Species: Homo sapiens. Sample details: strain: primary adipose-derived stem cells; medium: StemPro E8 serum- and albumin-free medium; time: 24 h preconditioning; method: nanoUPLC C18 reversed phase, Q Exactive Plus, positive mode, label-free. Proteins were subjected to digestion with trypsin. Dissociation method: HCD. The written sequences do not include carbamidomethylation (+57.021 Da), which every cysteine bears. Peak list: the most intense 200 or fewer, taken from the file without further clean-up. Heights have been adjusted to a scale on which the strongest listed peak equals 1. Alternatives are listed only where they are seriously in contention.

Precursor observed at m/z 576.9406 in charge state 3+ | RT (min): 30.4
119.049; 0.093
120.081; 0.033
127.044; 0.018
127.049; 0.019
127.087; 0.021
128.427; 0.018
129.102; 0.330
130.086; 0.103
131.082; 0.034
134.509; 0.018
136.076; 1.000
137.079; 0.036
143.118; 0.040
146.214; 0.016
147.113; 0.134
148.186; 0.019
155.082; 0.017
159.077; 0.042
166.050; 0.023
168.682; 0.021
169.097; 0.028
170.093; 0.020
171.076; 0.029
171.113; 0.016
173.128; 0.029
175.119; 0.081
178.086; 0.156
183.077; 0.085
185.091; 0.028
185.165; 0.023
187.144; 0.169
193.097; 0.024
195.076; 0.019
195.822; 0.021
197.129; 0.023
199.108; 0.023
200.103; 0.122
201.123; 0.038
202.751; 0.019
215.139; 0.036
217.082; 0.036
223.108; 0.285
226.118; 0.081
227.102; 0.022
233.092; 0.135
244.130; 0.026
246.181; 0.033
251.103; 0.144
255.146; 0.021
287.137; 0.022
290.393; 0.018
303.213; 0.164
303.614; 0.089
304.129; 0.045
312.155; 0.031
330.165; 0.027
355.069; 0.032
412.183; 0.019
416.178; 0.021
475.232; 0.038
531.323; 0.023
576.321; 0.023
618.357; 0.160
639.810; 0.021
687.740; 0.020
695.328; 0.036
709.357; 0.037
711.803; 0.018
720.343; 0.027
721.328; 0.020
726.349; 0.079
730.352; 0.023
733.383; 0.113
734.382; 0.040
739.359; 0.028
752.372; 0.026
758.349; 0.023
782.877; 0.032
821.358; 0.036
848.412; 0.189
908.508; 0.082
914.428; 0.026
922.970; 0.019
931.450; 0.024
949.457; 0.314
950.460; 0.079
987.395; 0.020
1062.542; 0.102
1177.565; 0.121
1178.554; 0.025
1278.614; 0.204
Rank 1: YSAQTDITDDSLDRK with an M+1 precursor
How sure: 90%
Modified residues: none; Formula: C71H114N20O30; Precursor neutral mass: 1727.800 Da (M+1 peak); Order not shown by the fragments: A3-Q4, L12-D13
Assigned peaks:
  129.102 y1-H2O
  130.086 y1-NH3
  131.082 internal SA-CO
  136.076 Y immonium
  137.079 Y immonium iso1
  147.113 y1
  159.077 internal SA
  173.128 internal SL-CO
  187.144 internal IT-CO
  197.129 internal IT-H2O
  200.103 internal AQ
  201.123 internal SL
  215.139 internal IT
  217.082 internal TD
  223.108 a2
  233.092 b2-H2O
  251.103 b2
  287.137 internal SAQ
  303.213 y2
  304.129 b3-H2O
  312.155 internal TDI-H2O
  330.165 internal TDI
  416.178 internal AQTD
  475.232 y8^2
  531.323 y4
  618.357 y5
  639.810 y11^2
  695.328 y12-NH3^2
  730.352 y13-H2O^2
  733.383 y6
  734.382 y6 iso1
  739.359 y13^2
  782.877 y14^2
  848.412 y7
  931.450 y8-H2O
  949.457 y8
  950.460 y8 iso1
  1062.542 y9
  1177.565 y10
  1278.614 y11